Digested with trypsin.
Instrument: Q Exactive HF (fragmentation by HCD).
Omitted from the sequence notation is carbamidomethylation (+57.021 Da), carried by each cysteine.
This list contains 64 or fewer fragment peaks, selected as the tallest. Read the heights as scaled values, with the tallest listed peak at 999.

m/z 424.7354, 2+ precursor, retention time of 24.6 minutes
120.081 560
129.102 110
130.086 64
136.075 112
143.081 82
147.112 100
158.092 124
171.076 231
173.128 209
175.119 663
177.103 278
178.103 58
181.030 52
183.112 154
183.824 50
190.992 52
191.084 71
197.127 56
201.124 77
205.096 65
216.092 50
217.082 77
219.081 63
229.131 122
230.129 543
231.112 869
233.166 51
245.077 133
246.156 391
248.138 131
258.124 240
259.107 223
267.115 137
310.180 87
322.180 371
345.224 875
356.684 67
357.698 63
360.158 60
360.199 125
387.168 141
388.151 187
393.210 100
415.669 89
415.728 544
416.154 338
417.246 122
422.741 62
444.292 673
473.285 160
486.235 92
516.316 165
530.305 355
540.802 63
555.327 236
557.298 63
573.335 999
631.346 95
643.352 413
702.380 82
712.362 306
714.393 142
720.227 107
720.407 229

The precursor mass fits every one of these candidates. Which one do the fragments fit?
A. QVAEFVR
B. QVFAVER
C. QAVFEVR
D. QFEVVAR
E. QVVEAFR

Option D. Ion types: b and y; matched: 2 for A, 2 for B, 2 for C, 6 for D and 2 for E.

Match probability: 0.99
Peaks accounted for: y5+ 573.335 | y3+ 345.224 | y4+ 444.292 | y1+ 175.119 | Imm-F 120.081 | precursor-H2O++ 415.728 | y2+ 246.156 | b2-H2O+ 258.124 | y5-H2O+ 555.327 | y6+ 720.407 | b2-NH3+ 259.107 | b3-NH3+ 388.151 | b3-H2O+ 387.168 | a2+ 248.138 | y1-NH3+ 158.092 | y2-NH3+ 229.131 | b4-H2O+ 486.235